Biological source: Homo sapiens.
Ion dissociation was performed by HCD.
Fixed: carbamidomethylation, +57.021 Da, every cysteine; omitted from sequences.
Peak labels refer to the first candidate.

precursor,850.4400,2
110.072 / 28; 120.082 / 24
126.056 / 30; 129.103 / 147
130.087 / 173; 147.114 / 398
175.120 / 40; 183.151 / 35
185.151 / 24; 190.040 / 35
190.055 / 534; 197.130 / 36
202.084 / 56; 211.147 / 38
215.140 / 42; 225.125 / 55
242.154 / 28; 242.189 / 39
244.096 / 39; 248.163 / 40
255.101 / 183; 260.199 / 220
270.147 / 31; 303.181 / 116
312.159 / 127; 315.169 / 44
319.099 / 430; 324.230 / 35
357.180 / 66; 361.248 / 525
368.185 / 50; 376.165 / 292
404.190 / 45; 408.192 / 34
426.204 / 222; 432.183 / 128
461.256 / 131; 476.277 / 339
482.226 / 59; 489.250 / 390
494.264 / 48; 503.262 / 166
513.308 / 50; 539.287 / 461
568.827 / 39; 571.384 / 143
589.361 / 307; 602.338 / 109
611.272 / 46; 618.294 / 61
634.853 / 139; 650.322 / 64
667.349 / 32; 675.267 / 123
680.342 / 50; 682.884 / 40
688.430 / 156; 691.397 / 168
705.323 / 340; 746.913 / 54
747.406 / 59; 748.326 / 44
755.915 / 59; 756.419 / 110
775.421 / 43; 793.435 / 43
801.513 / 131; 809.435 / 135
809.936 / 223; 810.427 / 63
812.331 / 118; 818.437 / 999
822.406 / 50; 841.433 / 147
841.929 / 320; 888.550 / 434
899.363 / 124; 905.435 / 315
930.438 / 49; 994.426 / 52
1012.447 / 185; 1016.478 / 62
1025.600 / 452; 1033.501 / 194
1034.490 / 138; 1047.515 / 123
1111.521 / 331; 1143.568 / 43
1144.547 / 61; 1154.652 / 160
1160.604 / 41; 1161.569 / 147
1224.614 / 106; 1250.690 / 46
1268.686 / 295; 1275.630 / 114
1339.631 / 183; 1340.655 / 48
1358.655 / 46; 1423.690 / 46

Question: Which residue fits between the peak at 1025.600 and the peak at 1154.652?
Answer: The gap comes to 129.052. The residue that fits is glutamate (E), residue mass 129.043.

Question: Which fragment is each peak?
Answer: [(110.07, "immonium H"), (129.10, "y1-18"), (130.09, "y1-17"), (147.11, "y1"), (190.06, "b1"), (197.13, "int. TL-18"), (215.14, "int. TL"), (242.19, "y2-18"), (244.10, "int. NE"), (255.10, "b2-64"), (260.20, "y2"), (319.10, "b2"), (357.18, "int. ELN"), (361.25, "y3"), (368.19, "b3-64"), (404.19, "a3"), (432.18, "b3"), (476.28, "y4"), (482.23, "b4-64"), (513.31, "y9^2+"), (568.83, "y10-18^2+"), (589.36, "y5"), (611.27, "b5-64"), (634.85, "y11^2+"), (675.27, "b5"), (682.88, "y12-17^2+"), (688.43, "y6"), (691.40, "y12^2+"), (746.91, "y13-18^2+"), (747.41, "y13-17^2+"), (755.92, "y13^2+"), (801.51, "y7"), (812.33, "b6"), (818.44, "prec-64^2+"), (841.43, "prec-18^2+"), (841.93, "prec-17^2+"), (888.55, "y8"), (899.36, "b7"), (1012.45, "b8"), (1025.60, "y9"), (1047.52, "b9-64"), (1111.52, "b9"), (1154.65, "y10"), (1160.60, "b10-64"), (1224.61, "b10"), (1250.69, "y11-18"), (1268.69, "y11"), (1275.63, "b11-64"), (1339.63, "b11")]

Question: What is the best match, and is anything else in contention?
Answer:
1. [+42.0106]-M[+15.9949]ELNEHSLVIDTLK [very strong, 99%]